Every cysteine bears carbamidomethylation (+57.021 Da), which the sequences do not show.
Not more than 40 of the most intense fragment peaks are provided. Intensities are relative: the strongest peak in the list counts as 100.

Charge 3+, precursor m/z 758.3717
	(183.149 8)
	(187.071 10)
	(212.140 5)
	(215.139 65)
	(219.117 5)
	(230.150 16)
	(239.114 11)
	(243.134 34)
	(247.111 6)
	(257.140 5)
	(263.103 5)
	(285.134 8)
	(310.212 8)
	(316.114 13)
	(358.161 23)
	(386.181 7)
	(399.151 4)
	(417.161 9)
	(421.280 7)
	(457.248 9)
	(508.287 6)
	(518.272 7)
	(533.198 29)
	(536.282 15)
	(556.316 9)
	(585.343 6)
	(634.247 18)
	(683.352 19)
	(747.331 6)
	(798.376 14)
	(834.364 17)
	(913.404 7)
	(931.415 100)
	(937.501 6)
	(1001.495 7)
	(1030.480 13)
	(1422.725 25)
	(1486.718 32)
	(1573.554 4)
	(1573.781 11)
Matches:
1. LEDAETKPIVM[+15.9949]VPSITHFDD (90%)
PTMs: oxidation on M11
Molecular formula: C100H157N23O35S
Precursor error: -0.0 ppm
Intensity explained: 87%
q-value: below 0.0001
Protein match: Pyruvate kinase (A0A3Q0KH21)
Protein positions: 542-561
Stretches of unproven order: L1-E2, A4-K7, P8-M11, H17-D20
Ions assigned: int DA (187.071), int TK-H2O (212.140), a2 (215.139), int VM[+15.9949]-CO (219.117), int TK (230.150), int TH (239.114), b2 (243.134), int VM[+15.9949] (247.111), int HF-CO (257.140), int FD (263.103), int HF (285.134), int PIV (310.212), int EDA (316.114), b3 (358.161), int THF (386.181), int DAET (417.161), int PIVM[+15.9949] (457.248), y4 (533.198), int PSITH (536.282), int PIVM[+15.9949]V (556.316), y5 (634.247), int PSITHF (683.352), y6 (747.331), y7 (834.364), y8-H2O (913.404), y8 (931.415), y9 (1030.480), b13-NH3 (1422.725), y13 (1486.718)

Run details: Species sampled: Schistosoma mansoni. Sample conditions: material: esophageal fragment; time: adult, 45 days after mouse infection. The sample was digested using trypsin.